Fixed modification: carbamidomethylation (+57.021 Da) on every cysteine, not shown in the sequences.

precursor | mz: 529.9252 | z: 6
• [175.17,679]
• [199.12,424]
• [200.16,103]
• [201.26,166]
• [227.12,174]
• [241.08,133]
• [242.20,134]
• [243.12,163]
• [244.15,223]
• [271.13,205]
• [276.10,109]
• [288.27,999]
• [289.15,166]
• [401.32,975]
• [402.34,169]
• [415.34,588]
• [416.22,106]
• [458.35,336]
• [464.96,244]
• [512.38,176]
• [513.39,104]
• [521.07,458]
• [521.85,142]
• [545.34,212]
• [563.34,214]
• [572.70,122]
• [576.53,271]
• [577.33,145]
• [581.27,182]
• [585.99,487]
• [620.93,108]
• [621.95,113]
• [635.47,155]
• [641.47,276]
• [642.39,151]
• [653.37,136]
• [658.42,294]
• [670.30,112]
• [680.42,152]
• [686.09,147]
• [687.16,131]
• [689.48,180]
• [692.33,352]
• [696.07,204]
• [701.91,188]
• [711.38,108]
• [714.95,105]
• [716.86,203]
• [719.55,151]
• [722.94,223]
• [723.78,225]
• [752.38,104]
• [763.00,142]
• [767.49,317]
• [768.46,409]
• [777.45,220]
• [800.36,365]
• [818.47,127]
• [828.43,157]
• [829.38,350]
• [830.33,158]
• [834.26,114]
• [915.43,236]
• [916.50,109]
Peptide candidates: none found
Neutral mass: 3173.508 Da

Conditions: Species sampled: Homo sapiens. Experimental condition: material: purified recombinant Drp1 protein; extract: in-gel trypsin digest. Instrument used: Orbitrap Fusion. Fragment m/z values are accurate only to about 0.5.